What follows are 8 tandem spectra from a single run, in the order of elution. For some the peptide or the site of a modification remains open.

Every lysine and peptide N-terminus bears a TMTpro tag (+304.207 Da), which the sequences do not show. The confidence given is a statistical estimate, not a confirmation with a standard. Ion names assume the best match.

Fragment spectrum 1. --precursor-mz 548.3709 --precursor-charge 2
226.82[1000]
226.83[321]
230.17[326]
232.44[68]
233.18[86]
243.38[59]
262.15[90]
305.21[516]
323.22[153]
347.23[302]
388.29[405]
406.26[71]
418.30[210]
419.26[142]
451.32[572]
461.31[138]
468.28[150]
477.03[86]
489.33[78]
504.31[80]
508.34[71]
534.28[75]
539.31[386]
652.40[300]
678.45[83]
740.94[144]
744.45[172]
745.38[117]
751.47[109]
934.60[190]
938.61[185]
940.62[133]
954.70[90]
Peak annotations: nothing assigned
Assignment: no confident match
Neutral mass: 1094.727 Da

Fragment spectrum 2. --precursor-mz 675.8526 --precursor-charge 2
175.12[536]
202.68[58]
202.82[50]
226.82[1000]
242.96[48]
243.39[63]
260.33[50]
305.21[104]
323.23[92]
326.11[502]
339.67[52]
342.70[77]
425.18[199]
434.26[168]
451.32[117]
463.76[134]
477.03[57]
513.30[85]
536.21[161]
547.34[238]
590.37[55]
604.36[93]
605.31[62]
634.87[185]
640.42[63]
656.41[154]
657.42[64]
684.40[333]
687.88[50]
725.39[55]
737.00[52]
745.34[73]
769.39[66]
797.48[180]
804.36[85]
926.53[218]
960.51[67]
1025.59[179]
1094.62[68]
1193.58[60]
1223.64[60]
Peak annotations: nothing assigned
Assignment: unassigned
Neutral mass: 1349.691 Da

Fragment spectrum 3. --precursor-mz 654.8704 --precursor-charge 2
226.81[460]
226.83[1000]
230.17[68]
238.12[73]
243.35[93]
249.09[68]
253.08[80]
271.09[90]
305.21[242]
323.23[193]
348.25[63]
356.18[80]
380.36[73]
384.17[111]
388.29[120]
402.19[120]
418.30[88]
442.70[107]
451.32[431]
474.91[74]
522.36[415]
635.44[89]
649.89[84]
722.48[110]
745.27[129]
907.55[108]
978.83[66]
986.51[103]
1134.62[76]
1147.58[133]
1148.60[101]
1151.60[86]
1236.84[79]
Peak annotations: nothing assigned
Assignment: none found
Neutral mass: 1307.726 Da

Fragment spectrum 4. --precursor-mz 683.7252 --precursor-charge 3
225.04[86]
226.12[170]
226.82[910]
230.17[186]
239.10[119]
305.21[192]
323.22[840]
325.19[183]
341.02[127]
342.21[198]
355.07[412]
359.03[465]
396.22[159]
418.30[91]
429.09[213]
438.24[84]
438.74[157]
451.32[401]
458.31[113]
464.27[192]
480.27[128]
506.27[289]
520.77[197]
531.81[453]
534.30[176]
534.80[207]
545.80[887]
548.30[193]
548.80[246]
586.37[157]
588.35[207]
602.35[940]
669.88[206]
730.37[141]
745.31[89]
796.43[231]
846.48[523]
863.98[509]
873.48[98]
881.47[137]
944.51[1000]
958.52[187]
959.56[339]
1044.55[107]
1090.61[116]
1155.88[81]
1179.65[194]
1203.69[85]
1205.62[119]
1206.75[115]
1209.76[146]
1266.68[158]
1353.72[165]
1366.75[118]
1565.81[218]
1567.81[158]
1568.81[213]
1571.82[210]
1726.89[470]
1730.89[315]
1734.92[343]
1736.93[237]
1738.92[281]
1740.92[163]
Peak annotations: nothing assigned
Assignment: unidentified
Neutral mass: 2048.154 Da

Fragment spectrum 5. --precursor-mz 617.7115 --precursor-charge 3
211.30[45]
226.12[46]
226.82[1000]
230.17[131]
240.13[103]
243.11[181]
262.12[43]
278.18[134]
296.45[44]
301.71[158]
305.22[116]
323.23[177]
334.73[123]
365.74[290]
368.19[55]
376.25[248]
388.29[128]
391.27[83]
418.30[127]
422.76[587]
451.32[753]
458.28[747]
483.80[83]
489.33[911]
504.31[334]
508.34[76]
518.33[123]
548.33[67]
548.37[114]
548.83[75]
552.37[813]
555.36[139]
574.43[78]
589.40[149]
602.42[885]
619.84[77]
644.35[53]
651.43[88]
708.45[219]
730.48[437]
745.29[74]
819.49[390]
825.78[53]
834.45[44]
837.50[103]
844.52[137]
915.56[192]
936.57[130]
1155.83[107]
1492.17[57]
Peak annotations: nothing assigned
Assignment: unknown
Neutral mass: 1850.113 Da

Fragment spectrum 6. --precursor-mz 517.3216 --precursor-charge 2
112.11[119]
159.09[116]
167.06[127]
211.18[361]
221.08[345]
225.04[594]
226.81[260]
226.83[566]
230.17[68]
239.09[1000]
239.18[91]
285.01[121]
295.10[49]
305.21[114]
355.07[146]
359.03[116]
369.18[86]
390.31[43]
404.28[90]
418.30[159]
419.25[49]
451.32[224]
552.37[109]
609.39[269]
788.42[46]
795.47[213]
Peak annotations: nothing assigned
Assignment: no reliable match
Neutral mass: 1032.629 Da

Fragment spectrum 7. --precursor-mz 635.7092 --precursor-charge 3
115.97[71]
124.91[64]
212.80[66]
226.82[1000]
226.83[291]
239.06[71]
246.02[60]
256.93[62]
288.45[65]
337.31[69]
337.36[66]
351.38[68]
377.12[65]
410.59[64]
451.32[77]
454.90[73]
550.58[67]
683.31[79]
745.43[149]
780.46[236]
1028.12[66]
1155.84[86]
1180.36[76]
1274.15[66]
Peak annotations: nothing assigned
Assignment: unidentified
Neutral mass: 1904.106 Da

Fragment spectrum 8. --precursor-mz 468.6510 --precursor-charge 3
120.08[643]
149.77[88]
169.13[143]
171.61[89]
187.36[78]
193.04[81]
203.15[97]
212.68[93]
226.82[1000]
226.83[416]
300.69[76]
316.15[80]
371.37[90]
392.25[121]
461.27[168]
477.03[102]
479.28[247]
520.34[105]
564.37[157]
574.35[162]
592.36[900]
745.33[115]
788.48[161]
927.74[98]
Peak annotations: nothing assigned
Assignment: unknown
Neutral mass: 1402.931 Da

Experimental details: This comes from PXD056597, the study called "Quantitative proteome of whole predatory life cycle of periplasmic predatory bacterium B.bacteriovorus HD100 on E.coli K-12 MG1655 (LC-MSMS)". Sample origin: Bdellovibrio bacteriovorus HD100. Sample conditions: strain: HD100 and K-12 MG1655; material: cell pellet; genotype: wild type; medium: Ca/HEPES buffer. The digesting enzyme was trypsin. Run on Orbitrap Fusion Lumos.